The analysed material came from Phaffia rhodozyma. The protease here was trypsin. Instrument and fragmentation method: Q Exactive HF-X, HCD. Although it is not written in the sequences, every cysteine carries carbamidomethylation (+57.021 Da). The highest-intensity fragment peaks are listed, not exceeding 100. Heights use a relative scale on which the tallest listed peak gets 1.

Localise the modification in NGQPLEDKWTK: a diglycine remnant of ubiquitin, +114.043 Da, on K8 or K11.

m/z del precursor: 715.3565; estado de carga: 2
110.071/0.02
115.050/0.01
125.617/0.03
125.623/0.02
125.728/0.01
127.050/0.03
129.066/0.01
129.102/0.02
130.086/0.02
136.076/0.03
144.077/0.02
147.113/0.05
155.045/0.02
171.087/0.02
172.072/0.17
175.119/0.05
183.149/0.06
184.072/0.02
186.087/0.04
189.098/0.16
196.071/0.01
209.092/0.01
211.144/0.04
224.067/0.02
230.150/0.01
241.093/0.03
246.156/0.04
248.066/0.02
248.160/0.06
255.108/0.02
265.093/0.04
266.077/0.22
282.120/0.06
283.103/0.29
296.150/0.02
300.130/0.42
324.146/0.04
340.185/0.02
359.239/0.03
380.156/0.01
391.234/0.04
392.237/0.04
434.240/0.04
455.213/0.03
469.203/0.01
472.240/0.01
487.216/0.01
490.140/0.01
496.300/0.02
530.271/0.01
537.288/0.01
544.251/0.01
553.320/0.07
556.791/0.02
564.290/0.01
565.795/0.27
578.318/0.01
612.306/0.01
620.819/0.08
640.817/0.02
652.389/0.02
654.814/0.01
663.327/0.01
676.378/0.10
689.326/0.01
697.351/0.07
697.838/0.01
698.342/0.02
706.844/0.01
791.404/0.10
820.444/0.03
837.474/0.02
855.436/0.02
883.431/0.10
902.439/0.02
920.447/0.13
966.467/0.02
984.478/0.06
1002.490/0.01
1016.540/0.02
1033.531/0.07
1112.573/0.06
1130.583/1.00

The site that agrees with y1 at 147.113, y2 at 248.160 and y3 at 434.240 is K8 and not K11. The modification is assigned to K8: NGQPLEDK[+114.0429]WTK.

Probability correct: 0.99
Fragment annotation: 147.11 [y1]; 248.16 [y2]; 434.24 [y3]; 676.38 [y4]; 791.40 [y5]; 920.45 [y6]; 1033.53 [y7]; 1130.58 [y8]; 565.80 [y8++]; 172.07 [b2]; 300.13 [b3]; 129.10 [y1-H2O]; 130.09 [y1-NH3]; 230.15 [y2-H2O]; 902.44 [y6-H2O]; 1112.57 [y8-H2O]; 556.79 [y8-H2O++]; 620.82 [y9-H2O++]; 155.05 [b2-NH3]; 282.12 [b3-H2O]; 283.10 [b3-NH3]; 380.16 [b4-NH3]; 144.08 [a2]; 706.84 [prec-NH3++]; 183.15 [int PL-CO]; 186.09 [int GQ]; 211.14 [int PL]; 340.19 [int PLE]; 455.21 [int PLED]; 469.20 [int EDK[+114.0429]-H2O]; 487.22 [int EDK[+114.0429]]; 530.27 [int K[+114.0429]WT]; 544.25 [int DK[+114.0429]W]; 697.35 [int PLEDK[+114.0429]]; 883.43 [int PLEDK[+114.0429]W]